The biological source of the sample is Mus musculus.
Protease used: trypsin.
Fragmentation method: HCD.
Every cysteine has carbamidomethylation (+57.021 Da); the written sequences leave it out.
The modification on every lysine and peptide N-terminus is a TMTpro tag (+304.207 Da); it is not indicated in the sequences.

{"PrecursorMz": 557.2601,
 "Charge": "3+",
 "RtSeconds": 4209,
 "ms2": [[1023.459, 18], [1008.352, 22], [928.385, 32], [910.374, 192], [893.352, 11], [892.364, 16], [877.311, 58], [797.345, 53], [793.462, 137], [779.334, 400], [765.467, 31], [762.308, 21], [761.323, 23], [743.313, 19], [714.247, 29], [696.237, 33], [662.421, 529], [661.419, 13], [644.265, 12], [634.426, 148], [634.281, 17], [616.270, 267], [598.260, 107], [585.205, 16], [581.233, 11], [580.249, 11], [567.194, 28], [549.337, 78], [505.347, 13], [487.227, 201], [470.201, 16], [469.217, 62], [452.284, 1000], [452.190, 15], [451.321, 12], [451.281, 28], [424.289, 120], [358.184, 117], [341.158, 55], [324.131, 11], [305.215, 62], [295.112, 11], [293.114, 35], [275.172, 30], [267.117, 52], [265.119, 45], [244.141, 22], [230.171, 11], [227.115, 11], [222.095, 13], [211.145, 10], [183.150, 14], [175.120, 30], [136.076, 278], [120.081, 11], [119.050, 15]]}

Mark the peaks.
y(1)+ +R 175.12; y(4)+ +ENS(+79.97) 585.21; y(5)+ +E 714.25; y(6)+ +Y 877.31; y(7)+ +M 1008.35; b(1)+ +F 452.28; b(2)+ +P 549.34; b(3)+ +L 662.42; b(4)+ +M 793.46; y(2)-H3PO4+ 244.14; y(3)-H3PO4+ 358.18; y(4)-H3PO4+ 487.23; y(4)-H2O+ 567.19; y(5)-H3PO4+ 616.27; y(5)-H2O+ 696.24; y(6)-H3PO4+ 779.33; y(7)-H3PO4+ 910.37; y(8)-H3PO4+ 1023.46; a(1)+ 424.29; a(3)+ 634.43; a(4)+ 765.47; PL-CO internal 183.15; PL internal 211.15; YE-CO internal 265.12; MY-CO internal 267.12; YE internal 293.11; MY internal 295.11; immonium F 120.08; immonium Y 136.08; whole tag 305.22

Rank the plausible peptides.
FPLMYEENS(+79.97)R (firm, 99%)

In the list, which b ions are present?
b1, b2, b3 and b4.